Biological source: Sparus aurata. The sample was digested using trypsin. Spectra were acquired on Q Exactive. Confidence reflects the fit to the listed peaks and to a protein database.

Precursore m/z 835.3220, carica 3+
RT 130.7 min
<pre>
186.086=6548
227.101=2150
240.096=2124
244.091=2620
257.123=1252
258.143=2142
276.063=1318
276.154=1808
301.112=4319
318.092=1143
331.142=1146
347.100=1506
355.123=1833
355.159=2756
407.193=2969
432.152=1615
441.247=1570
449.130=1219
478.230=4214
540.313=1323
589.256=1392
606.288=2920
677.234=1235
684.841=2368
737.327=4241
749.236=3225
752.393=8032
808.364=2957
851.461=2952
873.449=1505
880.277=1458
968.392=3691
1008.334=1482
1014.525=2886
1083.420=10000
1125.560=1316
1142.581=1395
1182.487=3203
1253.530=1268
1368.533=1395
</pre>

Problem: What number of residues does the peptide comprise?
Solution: Number of residues: 22.

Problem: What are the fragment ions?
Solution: 276.154 -> y2 +EK, 407.193 -> y3 +M, 478.230 -> y4 +A, 606.288 -> y5 +Q, 737.327 -> y6 +M, 808.364 -> y7 +A, 968.392 -> y8 +C(cam), 1083.420 -> y9 +D, 1182.487 -> y10 +V, 1253.530 -> y11 +A, 186.086 -> b2 +NA, 301.112 -> b3 +D, 432.152 -> b4 +M, 749.236 -> b7 +SDD, 880.277 -> b8 +M, 1008.334 -> b9 +Q, 258.143 -> y2-H2O, 589.256 -> y5-NH3, 244.091 -> internal-QD, 257.123 -> internal-QQ, 276.063 -> internal-DC(cam), 318.092 -> internal-SDD, 331.142 -> internal-AMQ, 347.100 -> internal-DC(cam)A, 449.130 -> internal-DMSD

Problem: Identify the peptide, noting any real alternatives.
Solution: NADMSDDMQQDAVDC(cam)AMQAMEK - 99%

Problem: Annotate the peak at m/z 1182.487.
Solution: m/z: 1182.487 | Ion: y10 | Description: the last 10 residues (VDCAMQAMEK), charge 1+

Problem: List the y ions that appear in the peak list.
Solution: y2, y3, y4, y5, y6, y7, y8, y9, y10 and y11.

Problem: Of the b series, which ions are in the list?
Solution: b2, b3, b4, b7, b8 and b9.

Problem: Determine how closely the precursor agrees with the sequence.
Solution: Error +0.5 ppm vs. calculated m/z 835.3216.